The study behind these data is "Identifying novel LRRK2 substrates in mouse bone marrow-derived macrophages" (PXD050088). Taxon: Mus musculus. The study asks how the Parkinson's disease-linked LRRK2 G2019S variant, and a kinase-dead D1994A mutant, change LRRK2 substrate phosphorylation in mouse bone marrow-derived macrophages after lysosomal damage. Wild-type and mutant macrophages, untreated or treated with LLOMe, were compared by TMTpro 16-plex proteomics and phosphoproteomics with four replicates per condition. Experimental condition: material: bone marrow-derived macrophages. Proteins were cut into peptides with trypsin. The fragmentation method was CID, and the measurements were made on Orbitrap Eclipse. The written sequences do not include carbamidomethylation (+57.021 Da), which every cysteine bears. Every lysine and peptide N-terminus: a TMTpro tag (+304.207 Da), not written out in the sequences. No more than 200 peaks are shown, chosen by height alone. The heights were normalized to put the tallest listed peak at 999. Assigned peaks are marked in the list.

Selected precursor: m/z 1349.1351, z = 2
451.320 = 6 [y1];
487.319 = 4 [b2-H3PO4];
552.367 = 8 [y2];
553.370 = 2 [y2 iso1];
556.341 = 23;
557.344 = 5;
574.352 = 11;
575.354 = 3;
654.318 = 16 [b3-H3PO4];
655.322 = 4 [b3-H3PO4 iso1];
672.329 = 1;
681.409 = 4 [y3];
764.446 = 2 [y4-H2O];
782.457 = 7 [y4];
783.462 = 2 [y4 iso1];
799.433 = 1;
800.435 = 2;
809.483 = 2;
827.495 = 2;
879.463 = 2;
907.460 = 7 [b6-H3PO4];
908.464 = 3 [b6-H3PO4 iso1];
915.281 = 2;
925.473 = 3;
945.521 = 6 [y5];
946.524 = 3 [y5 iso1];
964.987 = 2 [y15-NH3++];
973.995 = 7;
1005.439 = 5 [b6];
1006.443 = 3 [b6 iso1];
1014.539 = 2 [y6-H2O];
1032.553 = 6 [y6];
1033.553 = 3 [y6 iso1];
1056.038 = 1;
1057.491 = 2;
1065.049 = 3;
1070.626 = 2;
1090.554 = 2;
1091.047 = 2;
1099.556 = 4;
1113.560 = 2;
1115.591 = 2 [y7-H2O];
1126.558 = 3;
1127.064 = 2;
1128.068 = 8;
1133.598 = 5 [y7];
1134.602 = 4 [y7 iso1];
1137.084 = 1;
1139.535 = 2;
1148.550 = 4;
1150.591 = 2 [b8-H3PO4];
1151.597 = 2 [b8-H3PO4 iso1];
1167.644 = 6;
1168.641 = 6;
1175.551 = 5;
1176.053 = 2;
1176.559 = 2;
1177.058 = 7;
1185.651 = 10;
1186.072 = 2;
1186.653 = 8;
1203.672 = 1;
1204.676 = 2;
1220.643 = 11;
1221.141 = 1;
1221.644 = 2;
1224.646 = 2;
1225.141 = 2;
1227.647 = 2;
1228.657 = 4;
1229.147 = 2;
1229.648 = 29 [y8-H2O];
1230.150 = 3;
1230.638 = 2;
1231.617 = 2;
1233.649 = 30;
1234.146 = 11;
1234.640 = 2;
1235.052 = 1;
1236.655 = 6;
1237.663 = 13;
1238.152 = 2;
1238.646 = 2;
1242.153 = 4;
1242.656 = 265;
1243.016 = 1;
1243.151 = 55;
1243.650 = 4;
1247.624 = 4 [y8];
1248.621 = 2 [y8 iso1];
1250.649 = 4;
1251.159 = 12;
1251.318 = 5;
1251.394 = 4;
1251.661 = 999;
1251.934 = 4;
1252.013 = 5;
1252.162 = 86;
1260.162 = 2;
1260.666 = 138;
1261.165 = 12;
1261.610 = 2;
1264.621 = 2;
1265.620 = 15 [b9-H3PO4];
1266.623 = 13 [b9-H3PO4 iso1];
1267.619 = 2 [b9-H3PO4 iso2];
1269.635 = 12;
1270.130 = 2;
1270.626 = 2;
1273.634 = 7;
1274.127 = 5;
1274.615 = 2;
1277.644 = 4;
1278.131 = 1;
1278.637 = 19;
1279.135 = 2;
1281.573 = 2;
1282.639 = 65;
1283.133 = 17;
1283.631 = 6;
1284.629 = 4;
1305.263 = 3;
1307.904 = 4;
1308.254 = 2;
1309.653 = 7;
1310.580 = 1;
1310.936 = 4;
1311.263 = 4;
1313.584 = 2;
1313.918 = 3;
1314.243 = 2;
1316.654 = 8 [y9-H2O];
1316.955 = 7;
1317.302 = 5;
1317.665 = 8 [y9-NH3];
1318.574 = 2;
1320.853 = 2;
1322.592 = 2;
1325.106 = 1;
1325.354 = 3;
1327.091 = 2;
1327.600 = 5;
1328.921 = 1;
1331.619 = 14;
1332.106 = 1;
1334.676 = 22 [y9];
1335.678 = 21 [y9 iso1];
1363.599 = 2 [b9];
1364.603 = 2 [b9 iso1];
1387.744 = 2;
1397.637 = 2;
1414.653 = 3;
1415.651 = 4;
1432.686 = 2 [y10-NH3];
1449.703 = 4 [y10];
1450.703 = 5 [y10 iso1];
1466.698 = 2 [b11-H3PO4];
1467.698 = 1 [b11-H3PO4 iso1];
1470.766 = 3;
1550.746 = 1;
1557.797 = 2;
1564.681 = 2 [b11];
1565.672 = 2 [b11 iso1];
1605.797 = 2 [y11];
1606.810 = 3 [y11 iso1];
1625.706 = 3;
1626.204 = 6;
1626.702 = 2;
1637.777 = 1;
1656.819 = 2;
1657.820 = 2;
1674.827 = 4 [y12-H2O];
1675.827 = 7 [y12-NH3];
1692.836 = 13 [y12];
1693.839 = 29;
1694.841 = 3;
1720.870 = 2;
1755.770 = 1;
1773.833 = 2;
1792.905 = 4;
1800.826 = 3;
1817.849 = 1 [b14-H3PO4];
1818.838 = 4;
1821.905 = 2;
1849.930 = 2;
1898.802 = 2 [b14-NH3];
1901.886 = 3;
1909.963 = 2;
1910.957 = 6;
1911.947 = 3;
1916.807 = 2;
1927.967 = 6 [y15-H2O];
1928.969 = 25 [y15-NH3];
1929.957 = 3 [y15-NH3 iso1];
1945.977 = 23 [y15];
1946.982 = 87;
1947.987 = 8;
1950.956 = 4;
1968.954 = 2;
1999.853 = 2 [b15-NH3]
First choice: S(+79.97)LS(+79.97)PGVSRDSNTSYTETK
Probability: 55%
Competing matches: nothing close